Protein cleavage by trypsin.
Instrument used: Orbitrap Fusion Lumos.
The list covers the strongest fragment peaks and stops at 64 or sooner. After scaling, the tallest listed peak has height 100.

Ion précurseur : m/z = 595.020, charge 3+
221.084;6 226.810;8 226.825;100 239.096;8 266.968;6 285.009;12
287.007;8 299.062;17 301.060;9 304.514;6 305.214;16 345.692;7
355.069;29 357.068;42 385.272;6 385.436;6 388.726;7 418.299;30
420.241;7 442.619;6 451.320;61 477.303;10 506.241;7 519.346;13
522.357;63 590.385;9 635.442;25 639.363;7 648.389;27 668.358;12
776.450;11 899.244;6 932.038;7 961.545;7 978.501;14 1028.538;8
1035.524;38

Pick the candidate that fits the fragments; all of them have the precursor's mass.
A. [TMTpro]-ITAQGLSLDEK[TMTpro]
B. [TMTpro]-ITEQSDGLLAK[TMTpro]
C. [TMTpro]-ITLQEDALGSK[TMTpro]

Final answer: B, [TMTpro]-ITEQSDGLLAK[TMTpro].

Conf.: secure, 99%
Peak assignments: 451.320 [y1+]; 522.357 [y2+]; 635.442 [y3+]; 418.299 [b1+]; 519.346 [b2+]; 648.389 [b3+]; 776.450 [b4+]; 978.501 [b6+]; 1035.524 [b7+]; 305.214 [tag ion]